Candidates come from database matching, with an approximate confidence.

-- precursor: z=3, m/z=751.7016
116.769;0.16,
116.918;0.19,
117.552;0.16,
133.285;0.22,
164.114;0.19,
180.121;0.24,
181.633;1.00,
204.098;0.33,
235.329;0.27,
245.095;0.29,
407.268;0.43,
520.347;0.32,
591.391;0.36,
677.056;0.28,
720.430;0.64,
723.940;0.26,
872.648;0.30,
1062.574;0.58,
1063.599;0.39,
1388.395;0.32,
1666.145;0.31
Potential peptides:
* IPPVLAELNDPM[+15.9949]EEAETIANA, probability 0.90
PTMs: oxidation on M12 | Chemical formula: C97H157N23O36S | Calculated mass: 2252.0882 Da | Explained intensity: 37% | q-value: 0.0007 | Neutral mass: 2252.083 Da
Marked peaks: 204.098 y2; 407.268 b4; 520.347 b5; 591.391 b6; 720.430 b7; 1062.574 b10

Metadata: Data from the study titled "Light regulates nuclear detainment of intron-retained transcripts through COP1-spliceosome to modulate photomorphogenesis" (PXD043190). In terms of species, the sample is from Arabidopsis thaliana. Sample details: genotype: DCS2 overexpression (YFP tag); treatment: immunoprecipitation bait DCS2 (YFP tag). enzyme=trypsin. Instrument used: Orbitrap Fusion. Fragmentation used: HCD.